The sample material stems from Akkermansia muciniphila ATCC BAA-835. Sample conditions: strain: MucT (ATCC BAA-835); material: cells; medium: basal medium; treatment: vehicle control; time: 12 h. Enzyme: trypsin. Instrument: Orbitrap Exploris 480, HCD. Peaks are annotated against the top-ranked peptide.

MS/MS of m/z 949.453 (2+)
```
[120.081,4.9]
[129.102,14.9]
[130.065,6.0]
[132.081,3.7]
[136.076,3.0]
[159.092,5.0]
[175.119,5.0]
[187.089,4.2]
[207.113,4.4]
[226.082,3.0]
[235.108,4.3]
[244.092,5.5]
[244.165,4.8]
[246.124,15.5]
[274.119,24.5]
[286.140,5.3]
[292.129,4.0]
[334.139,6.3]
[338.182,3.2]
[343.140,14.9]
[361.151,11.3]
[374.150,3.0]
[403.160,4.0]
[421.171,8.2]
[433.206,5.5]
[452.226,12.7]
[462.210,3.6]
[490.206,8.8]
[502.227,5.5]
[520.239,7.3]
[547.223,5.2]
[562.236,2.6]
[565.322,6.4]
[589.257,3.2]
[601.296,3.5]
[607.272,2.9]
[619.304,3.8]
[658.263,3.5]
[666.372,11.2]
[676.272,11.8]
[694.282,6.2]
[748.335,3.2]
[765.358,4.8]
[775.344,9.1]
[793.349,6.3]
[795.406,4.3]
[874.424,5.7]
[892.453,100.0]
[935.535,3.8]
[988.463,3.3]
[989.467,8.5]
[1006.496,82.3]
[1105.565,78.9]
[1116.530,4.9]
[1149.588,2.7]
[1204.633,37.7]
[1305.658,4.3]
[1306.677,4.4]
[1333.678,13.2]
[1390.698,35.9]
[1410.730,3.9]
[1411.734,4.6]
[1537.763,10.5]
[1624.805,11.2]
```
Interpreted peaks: 120.081 [F immonium], 136.076 [Y immonium], 159.092 [W immonium], 175.119 [y1+], 207.113 [int(SF-CO)], 235.108 [int(SF)], 246.124 [a2+], 274.119 [b2+], 286.140 [int(GEV)], 292.129 [int(SFG)], 334.139 [int(FGE)], 338.182 [y2+], 343.140 [b3-H2O+], 361.151 [b3+], 421.171 [int(SFGE)], 433.206 [int(FGEV)], 452.226 [y3+], 490.206 [b4-H2O+], 676.272 [b6-H2O+], 694.282 [b6+], 765.358 [a7+], 775.344 [b7-H2O+], 793.349 [b7+], 795.406 [y6+], 892.453 [y7+], 989.467 [y8-NH3+], 1006.496 [y8+], 1105.565 [y9+], 1204.633 [y10+], 1333.678 [y11+], 1390.698 [y12+], 1537.763 [y13+], 1624.805 [y14+]
Best candidate: SWSFGEVVNPETINYR [very likely]
Modified residues: none
Molecular formula: C86H124N22O27
Bond coverage: 12 of 15
Residues the ladder does not order: S1-W2, E11-I13